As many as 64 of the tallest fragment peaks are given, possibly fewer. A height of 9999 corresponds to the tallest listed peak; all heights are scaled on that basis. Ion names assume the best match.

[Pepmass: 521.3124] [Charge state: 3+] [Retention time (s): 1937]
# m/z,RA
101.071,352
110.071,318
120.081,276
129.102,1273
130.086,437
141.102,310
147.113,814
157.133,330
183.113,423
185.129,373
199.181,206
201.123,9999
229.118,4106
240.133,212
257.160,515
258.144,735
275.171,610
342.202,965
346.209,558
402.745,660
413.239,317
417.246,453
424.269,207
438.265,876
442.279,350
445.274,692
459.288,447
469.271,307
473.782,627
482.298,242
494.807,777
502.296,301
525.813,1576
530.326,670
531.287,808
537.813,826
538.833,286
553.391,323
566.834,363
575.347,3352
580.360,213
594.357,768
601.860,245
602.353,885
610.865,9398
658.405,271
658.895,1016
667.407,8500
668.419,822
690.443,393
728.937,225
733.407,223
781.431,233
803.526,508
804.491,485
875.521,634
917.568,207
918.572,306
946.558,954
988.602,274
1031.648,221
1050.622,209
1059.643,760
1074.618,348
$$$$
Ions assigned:
| m/z | ion |
|---|---|
| 147.113 | y(1) +K |
| 275.171 | y(2) +Q |
| 346.209 | y(3) +A |
| 417.246 | y(4) +A |
| 531.287 | y(5) +N |
| 781.431 | y(7) +LH |
| 469.271 | y(8)(2+) +R |
| 1050.622 | y(9) +L |
| 525.813 | y(9)(2+) |
| 575.347 | y(10)(2+) +V |
| 610.865 | y(11)(2+) +A |
| 667.407 | y(12)(2+) +L |
| 445.274 | y(12)(3+) |
| 229.118 | b(2) +DL |
| 342.202 | b(3) +L |
| 413.239 | b(4) +A |
| 129.102 | y(1)-H2O |
| 130.086 | y(1)-NH3 |
| 257.160 | y(2)-H2O |
| 258.144 | y(2)-NH3 |
| 566.834 | y(10)-NH3(2+) |
| 602.353 | y(11)-NH3(2+) |
| 658.895 | y(12)-NH3(2+) |
| 201.123 | a(2) |
| 157.133 | int. LA-CO |
| 185.129 | int. LA |
| 101.071 | imm. Q |
| 110.071 | imm. H |
What it could be:
1. DLLAVLRLHNAAQK (prob. 0.99)
Mods: none | Chemical formula: C69H120N22O19 | Monoisotopic mass: 1560.9100 Da | Mass error: +3.4 ppm | Intensity explained: 76% | Stretches of unproven order: D1-L2, L8-H9

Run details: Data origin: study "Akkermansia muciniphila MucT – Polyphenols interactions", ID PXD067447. The sample was obtained from Akkermansia muciniphila ATCC BAA-835. Sample details: strain: MucT (ATCC BAA-835); material: cells; medium: basal medium; treatment: vehicle control; time: 12 h. The peptides result from digestion with trypsin. Fragmentation was carried out by HCD, with Orbitrap Exploris 480 as the instrument.